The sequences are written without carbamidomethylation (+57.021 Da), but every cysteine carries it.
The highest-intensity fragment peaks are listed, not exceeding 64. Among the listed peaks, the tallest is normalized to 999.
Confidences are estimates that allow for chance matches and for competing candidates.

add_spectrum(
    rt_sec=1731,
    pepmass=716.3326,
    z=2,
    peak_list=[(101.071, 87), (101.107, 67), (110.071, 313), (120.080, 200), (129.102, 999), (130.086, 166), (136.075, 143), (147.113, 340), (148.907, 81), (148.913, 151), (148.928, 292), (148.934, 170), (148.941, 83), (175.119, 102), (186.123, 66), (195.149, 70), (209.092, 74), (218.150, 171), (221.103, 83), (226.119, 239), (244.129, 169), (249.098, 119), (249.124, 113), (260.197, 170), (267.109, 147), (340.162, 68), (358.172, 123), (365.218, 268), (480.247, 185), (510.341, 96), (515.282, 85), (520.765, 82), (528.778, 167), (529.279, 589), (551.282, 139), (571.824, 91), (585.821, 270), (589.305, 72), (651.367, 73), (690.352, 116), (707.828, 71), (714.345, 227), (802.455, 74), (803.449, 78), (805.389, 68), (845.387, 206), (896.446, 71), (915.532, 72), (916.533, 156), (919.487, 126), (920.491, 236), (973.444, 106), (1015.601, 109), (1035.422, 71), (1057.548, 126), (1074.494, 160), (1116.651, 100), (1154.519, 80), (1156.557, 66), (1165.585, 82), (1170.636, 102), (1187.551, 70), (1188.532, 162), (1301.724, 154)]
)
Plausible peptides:
1. DKNTQMYAN(+0.98)FAK (prob. 0.99)
Chemical formula: C62H94N16O21S
Calculated mass: 1430.6500 Da
Mass error: +0.4 ppm
Share of listed intensity explained: 43%
Bond coverage: 10 of 11
Observed mass: 1430.651 Da
Marked peaks:
| m/z | ion |
|---|---|
| 147.113 | y1 +K |
| 218.150 | y2 +A |
| 365.218 | y3 +F |
| 480.247 | y4 +N(+0.98) |
| 551.282 | y5 +A |
| 714.345 | y6 +Y |
| 845.387 | y7 +M |
| 973.444 | y8 +Q |
| 1074.494 | y9 +T |
| 1188.532 | y10 +N |
| 244.129 | b2 +DK |
| 358.172 | b3 +N |
| 129.102 | y1-H2O |
| 130.086 | y1-NH3 |
| 226.119 | b2-H2O |
| 340.162 | b3-H2O |
| 101.071 | imm(Q) |
| 101.107 | imm(K) |
| 120.080 | imm(F) |
| 136.075 | imm(Y) |

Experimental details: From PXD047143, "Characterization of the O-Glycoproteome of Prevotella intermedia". The sample is from Prevotella intermedia ATCC 25611 = DSM 20706. The sample was digested using trypsin. Mass spectrometer: Orbitrap Fusion Lumos.